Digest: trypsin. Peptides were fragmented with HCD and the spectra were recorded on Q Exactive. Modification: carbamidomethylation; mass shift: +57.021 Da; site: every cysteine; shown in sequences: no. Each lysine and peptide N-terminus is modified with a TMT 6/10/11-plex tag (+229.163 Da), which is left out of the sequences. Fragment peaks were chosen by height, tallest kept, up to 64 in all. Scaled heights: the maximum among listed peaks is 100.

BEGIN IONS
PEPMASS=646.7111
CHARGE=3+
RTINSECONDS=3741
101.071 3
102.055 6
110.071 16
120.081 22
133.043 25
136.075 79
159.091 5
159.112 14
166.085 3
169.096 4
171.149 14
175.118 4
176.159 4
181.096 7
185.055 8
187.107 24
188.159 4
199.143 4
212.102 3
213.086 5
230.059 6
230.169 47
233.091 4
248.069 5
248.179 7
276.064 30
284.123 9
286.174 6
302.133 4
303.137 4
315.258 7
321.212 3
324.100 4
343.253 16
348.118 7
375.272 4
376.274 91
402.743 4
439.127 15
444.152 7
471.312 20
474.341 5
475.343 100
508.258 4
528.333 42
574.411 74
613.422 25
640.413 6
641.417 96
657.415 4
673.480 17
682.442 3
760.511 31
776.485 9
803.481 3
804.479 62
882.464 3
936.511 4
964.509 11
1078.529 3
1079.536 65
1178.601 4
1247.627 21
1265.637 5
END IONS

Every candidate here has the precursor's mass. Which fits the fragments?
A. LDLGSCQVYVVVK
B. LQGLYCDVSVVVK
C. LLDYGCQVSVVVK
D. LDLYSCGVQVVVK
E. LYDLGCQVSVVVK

B, namely LQGLYCDVSVVVK. Matched b and y fragment ions: 6 for A, 14 for B, 9 for C, 6 for D and 9 for E.

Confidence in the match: secure, 99%
Fragment assignments:
- y2+, 475.343
- b4+, 641.417
- y1+, 376.274
- immonium Y, 136.075
- y3+, 574.411
- b7+, 1079.536
- b5+, 804.479
- tag ion, 230.169
- b3+, 528.333
- y5+, 760.511
- internal-CD, 276.064
- immonium C(cam), 133.043
- a4+, 613.422
- internal-VS, 187.107
- b9-H2O+, 1247.627
- b2+, 471.312
- y4+, 673.480
- b1+, 343.253
- internal-YCD, 439.127
- internal-VS-CO, 159.112
- internal-VV-CO, 171.149
- b6+, 964.509
- a5+, 776.485
- internal-DVS-H2O, 284.123
- a1+, 315.258
- internal-VSV, 286.174
- internal-CD-CO, 248.069
- b9+, 1265.637
- a6+, 936.511
- b8+, 1178.601
- internal-VS-H2O, 169.096
- internal-YC, 324.100
- internal-DVS, 302.133
- internal-VV, 199.143
- immonium Q, 101.071